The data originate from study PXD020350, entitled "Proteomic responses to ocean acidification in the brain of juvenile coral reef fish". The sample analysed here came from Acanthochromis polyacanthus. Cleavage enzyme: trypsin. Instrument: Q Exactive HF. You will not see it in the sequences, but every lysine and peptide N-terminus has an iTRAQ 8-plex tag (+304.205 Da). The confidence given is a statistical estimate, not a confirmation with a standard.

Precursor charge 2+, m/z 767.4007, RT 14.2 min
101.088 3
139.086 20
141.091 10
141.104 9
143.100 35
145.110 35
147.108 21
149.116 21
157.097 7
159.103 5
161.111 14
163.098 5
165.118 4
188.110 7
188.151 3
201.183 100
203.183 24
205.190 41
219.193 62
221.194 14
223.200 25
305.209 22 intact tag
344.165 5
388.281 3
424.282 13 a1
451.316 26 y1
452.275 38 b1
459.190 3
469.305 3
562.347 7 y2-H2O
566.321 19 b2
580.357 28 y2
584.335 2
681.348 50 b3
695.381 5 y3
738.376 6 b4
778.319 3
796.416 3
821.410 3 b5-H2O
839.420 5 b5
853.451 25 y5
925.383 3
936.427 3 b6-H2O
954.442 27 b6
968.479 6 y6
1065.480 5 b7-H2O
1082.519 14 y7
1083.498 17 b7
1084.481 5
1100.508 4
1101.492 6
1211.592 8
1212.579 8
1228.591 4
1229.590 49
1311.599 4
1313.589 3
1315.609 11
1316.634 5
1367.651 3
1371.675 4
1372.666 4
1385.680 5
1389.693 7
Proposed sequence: FNDGTDEK
Posterior probability: 99%
Monoisotopic mass: 1532.7932 Da
Explained intensity: 34%
Cleavages seen: 7 of 7
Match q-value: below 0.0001
Measured neutral mass: 1532.787 Da
Order not shown by the fragments: none